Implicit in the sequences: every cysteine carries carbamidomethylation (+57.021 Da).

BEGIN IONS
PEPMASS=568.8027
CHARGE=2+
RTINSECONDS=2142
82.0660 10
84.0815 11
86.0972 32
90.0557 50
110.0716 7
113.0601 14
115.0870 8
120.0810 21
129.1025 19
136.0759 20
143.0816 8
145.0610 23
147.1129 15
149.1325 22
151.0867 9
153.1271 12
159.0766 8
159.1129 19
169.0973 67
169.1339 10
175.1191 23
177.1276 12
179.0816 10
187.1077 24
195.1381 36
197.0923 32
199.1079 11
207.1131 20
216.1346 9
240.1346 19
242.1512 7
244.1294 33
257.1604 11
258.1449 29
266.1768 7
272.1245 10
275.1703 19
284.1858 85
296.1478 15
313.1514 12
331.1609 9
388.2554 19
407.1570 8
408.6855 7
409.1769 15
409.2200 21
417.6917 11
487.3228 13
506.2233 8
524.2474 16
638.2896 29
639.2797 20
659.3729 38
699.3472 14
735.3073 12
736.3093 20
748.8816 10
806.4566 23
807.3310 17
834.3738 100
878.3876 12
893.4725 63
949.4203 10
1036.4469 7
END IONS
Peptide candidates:
  SGVSFGDVLQK [0.50]
  SGVSFGDVIQK [0.50]
Leucine and isoleucine cannot be told apart here.
Observed mass: 1135.591 Da
Ion assignments, taking the likeliest candidate: immonium K-NH3 at 84.0815, immonium L/I at 86.0972, immonium F at 120.0810, y1-H2O at 129.1025, b2 at 145.0610, y1 at 147.1129, a3 at 216.1346, b3 at 244.1294, y2-H2O at 257.1604, y2-NH3 at 258.1449, internal-GDV at 272.1245, y2 at 275.1703, b4-H2O at 313.1514, b4 at 331.1609, y3 at 388.2554, internal-SFGD at 407.1570, y4 at 487.3228, y6 at 659.3729, y8 at 893.4725

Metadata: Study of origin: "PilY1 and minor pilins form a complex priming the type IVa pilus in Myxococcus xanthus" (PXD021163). The origin of the sample is Myxococcus xanthus DK 1622. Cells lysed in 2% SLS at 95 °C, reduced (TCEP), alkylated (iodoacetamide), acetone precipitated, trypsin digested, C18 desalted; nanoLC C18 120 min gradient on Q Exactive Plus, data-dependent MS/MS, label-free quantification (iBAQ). Sample conditions: strain: DK1622 derivative. Protease for the digest: trypsin.